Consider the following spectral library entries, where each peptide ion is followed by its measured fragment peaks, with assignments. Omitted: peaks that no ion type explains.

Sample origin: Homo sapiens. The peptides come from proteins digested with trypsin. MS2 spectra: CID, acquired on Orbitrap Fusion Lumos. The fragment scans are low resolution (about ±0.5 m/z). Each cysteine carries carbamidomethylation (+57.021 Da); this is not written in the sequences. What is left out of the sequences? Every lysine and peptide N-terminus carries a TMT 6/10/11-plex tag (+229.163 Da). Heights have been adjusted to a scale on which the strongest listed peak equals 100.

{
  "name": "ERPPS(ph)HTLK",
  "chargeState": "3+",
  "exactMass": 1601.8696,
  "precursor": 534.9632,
  "mz_values": [376.34,389.78,458.27,489.34,496.44,515.27,528.91,565.33,590.46,727.44,796.46],
  "intensity_values": [11,32,11,12,100,5,76,4,8,13,4],
  "ann": ["y1","b5-H3PO4(2+)","b6-H3PO4(2+)","y2","y6(2+)","b2","precursor-H2O(3+)","b8-H3PO4(2+)","y3","y4","y5-H3PO4"]
}
Probability: 99%

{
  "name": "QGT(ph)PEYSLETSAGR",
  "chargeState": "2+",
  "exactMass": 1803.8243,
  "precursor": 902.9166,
  "mz_values": [358.22,473.25,491.22,498.25,596.25,620.29,733.29,820.32,893.90,983.44,1191.54,1209.67,1216.45,1349.62],
  "intensity_values": [4,3,5,75,4,3,4,7,18,5,6,100,3,5],
  "ann": ["b1","y5-H2O","y5","b3-H3PO4","b3","y6","y7","y8","precursor-H2O(2+)","y9","y11-H2O","y11","b9-H3PO4","y13-H3PO4"]
}
Probability: 99%